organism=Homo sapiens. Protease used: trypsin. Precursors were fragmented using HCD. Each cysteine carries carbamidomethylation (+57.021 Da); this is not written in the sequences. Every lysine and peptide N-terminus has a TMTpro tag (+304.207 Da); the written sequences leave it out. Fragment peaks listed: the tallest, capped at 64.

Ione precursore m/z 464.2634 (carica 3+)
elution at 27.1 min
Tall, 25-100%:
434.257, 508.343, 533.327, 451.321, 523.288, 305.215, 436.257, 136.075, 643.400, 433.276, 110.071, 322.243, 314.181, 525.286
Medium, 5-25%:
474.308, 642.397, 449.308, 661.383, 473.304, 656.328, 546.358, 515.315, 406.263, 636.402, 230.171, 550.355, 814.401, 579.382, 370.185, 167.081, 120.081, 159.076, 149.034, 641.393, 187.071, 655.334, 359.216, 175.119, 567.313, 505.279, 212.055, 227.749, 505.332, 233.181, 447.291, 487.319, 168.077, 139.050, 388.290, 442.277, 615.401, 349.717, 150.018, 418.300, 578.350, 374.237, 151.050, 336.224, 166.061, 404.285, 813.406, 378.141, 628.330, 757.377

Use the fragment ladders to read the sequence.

Precursor record: m/z 464.2634 | charge 3+ | neutral mass 1389.768 Da.

y ions, from the C-terminus, starting at water plus a proton (19.018):
y1 451.321: +432.303 = K(+304.21)
y2 508.343: +57.022 = G
y3 579.382: +71.039 = A
y4 636.402: +57.020 = G
Delta mass, final y ion to intact peptide (MH+): 754.37 = an unread stretch

b ladder as read from the N-terminus, with a proton (1.007) as the base:
b1 436.257: +435.250 = M with the terminal +304.21
b2 523.288: +87.031 = S

b 523.288 plus y 636.402 differs from the neutral mass plus two protons by 232.09 = maybe M + T; order not shown

That gives MS[232.09 Da]GAGK; these steps do not settle the rest.

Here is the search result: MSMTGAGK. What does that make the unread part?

- MT: calculated 232.088, observed 232.09
The whole peptide comes to 1389.761 Da, against 1389.768 measured.

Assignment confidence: very strong, 99%
Assignments: 508.343 [y2+], 451.321 [y1+], 523.288 [b2+], 305.215 [whole tag], 436.257 [b1+], 636.402 [y4+], 579.382 [y3+], 505.279 [b2-H2O+]